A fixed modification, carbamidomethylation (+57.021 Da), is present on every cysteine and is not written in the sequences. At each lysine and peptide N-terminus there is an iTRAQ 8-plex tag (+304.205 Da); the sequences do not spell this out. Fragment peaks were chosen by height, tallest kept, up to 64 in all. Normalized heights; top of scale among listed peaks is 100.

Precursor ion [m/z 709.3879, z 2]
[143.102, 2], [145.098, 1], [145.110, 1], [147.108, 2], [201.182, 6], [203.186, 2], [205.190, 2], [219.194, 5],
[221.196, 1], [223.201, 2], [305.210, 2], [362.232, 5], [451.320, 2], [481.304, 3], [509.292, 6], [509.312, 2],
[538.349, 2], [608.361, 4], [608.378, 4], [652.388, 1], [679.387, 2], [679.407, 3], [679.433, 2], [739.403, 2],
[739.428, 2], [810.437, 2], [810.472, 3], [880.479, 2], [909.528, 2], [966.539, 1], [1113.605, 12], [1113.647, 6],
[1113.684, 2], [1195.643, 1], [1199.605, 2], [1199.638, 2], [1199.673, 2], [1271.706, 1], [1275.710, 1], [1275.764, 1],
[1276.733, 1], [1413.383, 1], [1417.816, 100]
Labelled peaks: y1 (451.320); y2 (538.349); y3 (652.388); y4 (739.428); b3 (679.387); b5 (880.479); precursor (1417.816); intact tag (305.210)
Peptide call: QM[+15.9949]VSNSK [toss-up, 60%] or GM[+15.9949]TEVEK [long shot, 10%] or GFGAQGGSK picked at isotope +1 [long shot, 10%] or GFGAQ[+0.9840]GGSK [long shot, 5%] or none of these [long shot, 15%]

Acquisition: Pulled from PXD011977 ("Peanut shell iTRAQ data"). organism=Arachis hypogaea. Conditions of this sample: run type: fraction series; material: shell; extract: high-pH reversed-phase peptide fraction; itraq channels: mixed treatment conditions. Digested with trypsin. MS used: TripleTOF 5600.